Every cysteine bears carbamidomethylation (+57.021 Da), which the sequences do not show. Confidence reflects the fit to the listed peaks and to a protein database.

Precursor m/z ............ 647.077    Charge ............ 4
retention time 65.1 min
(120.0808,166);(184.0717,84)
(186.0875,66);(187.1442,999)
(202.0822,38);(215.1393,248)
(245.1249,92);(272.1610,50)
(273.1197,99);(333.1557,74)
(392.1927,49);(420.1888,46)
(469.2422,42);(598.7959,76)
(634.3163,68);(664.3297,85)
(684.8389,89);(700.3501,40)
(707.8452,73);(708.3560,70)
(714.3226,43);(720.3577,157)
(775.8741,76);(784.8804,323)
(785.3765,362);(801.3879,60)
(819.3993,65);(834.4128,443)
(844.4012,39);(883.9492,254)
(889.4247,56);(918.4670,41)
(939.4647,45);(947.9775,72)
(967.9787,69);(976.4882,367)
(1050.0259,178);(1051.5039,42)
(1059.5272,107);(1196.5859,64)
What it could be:
1. TLGSGAFGQVVEATAHGLSHSQATMK: confident, 99%
Mods: none
Calculated monoisotopic mass: 2584.2704 Da
Matched intensity: 90%
Cleavages seen: 13 of 25
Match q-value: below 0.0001
Source protein: Platelet-derived growth factor receptor beta (Pdgfrb, P05622)
Protein positions: 604-629
Residues the ladder does not order: T1-L2, S4-A6, T14-A15, G17-L18, S19-K26
Fragment annotation: {"889.4247": "y8", "1059.5272": "y10 +GL", "1196.5859": "y11 +H", "598.7959": "y11 2+", "684.8389": "y13 2+ +TA", "720.3577": "y14 2+ +A", "784.8804": "y15 2+ +E", "834.4128": "y16 2+ +V", "883.9492": "y17 2+ +V", "947.9775": "y18 2+ +Q", "976.4882": "y19 2+ +G", "1050.0259": "y20 2+ +F", "700.3501": "y20 3+", "215.1393": "b2 +TL", "272.1610": "b3 +G", "634.3163": "b7", "819.3993": "b9 +GQ", "918.4670": "b10 +V", "775.8741": "y15-H2O 2+", "939.4647": "y18-NH3 2+", "967.9787": "y19-NH3 2+", "469.2422": "b6-H2O", "801.3879": "b9-H2O", "187.1442": "a2", "184.0717": "int(GSG-H2O)", "186.0875": "int(GQ)", "202.0822": "int(GSG)", "273.1197": "int(GSGA)", "333.1557": "int(FGQ)", "120.0808": "imm F", "785.3765": "y15 2+ 13C"}

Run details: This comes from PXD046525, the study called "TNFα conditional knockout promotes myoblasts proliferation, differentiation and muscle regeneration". The sample was prepared from Mus musculus. The study asks how loss of TNFα in muscle affects myoblast differentiation and which proteins in the TNFα pathway change. Primary myoblasts from floxed control and TNFα conditional knockout mice were differentiated for 2 days, and their nuclear and cytoplasmic proteins were profiled separately. Conditions of this sample: material: primary myoblasts; genotype: floxed control (Tnf flox); time: 2 days differentiation; extract: cytoplasmic protein fraction. Cleavage enzyme: trypsin. Tandem mass spectra were obtained on Orbitrap Exploris 480 by means of HCD fragmentation.